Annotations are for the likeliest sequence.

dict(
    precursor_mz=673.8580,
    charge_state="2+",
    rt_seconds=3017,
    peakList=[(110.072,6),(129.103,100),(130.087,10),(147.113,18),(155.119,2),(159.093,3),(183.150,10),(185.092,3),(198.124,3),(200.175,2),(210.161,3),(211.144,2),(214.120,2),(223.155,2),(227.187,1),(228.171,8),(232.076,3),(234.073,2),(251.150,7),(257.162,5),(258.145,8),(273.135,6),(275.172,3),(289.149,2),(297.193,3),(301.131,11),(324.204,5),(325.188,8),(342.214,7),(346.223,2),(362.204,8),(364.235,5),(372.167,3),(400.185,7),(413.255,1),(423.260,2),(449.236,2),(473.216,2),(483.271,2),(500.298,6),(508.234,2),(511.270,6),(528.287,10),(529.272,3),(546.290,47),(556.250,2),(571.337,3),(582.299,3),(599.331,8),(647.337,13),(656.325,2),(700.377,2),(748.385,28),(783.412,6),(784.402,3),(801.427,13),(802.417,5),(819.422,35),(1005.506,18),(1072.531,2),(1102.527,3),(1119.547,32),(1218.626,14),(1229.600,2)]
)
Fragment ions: 129.103 (y1-H2O), 130.087 (y1-NH3), 147.113 (y1), 159.093 (immonium W), 185.092 (PS internal), 200.175 (a2), 210.161 (b2-H2O), 211.144 (b2-NH3), 214.120 (VN internal), 228.171 (b2), 257.162 (y2-H2O), 258.145 (y2-NH3), 273.135 (NW-CO internal), 275.172 (y2), 301.131 (NW internal), 324.204 (b3-H2O), 325.188 (b3-NH3), 342.214 (b3), 362.204 (y3), 372.167 (NWA internal), 400.185 (PSSQ internal), 449.236 (y4), 473.216 (NWAT internal), 511.270 (b4-NH3), 546.290 (y5), 571.337 (a5), 582.299 (b5-NH3), 599.331 (b5), 647.337 (y6), 700.377 (b6), 748.385 (y7), 783.412 (b7-H2O), 784.402 (b7-NH3), 801.427 (b7), 819.422 (y8), 1005.506 (y9), 1102.527 (y10-NH3), 1119.547 (y10)
Proposed peptide: KVNWATTPSSQK
Reliability: 0.99
Not ruled out: none
Mods: none
Molecular formula: C59H95N17O19
Monoisotopic mass: 1345.6990 Da
Bond coverage: 10 of 11

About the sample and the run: Origin (species): Homo sapiens. Conditions of this sample: strain: HEK293T; material: cells; method: Q Exactive, data-dependent MS/MS. The fragmentation method was HCD.